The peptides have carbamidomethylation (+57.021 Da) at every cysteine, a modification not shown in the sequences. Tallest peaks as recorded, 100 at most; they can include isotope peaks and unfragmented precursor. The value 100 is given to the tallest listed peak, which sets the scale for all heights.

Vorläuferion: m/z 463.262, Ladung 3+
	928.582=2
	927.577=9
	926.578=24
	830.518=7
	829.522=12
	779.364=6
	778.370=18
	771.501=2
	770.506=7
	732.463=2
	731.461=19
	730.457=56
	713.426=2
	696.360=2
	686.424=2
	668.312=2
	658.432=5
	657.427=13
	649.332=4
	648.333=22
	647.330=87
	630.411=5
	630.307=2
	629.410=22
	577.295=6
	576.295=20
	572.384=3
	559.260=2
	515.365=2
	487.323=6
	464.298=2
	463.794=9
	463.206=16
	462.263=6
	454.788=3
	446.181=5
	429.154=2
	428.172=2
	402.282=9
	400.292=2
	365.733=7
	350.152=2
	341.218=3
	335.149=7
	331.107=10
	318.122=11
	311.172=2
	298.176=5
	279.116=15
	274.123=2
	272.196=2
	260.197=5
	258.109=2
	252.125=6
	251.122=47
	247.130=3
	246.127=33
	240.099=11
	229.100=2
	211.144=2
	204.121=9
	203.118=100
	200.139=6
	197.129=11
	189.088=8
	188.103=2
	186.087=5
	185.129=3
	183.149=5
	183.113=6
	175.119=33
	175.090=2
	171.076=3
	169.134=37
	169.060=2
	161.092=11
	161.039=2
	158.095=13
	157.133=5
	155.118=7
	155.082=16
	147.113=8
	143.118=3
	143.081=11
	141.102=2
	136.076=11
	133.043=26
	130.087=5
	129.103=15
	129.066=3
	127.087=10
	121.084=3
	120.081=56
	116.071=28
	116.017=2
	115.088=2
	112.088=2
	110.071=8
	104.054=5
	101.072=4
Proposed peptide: STCLPVTGGIVKR - 99%
Elemental formula: C59H106N18O18S | Monoisotopic mass: 1386.7653 Da | Cleavages seen: 9 of 12 | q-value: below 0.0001 | From protein: Glutamate synthase [NADH] (en(am)-2, V5IN94) | Residues: 2092-2104 | Neutral mass: 1386.764 Da
Ions assigned: R-NH3 immonium (112.088); C(cam) immonium (133.043); y1-NH3 (158.095); a2 (161.092); b2-H2O (171.076); y1 (175.119); b2 (189.088); PVT internal (298.176); b3-H2O (331.107); y7^2+ (365.733); y3 (402.282); y9-H2O^2+ (454.788); y4 (515.365); b5 (559.260); y5 (572.384); y6 (629.410); y6 isotope (630.411); y7-NH3 (713.426); y7 (730.457); y7 isotope (731.461); y7 2nd isotope (732.463); y8 (829.522); y8 isotope (830.518); y9 (926.578); y9 isotope (927.577); y9 2nd isotope (928.582)

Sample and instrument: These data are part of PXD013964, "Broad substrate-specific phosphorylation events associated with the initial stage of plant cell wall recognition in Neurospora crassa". Sample from Neurospora crassa. Conditions of this sample: strain: FGSC 2489; genotype: wild type; medium: Vogel's salts, pre-grown on 2% sucrose; treatment: D-galacturonic acid + L-rhamnose; dose: 1 mM each; time: 2 minute. Enzymatic digestion was performed using trypsin. Instrument of acquisition: Q Exactive.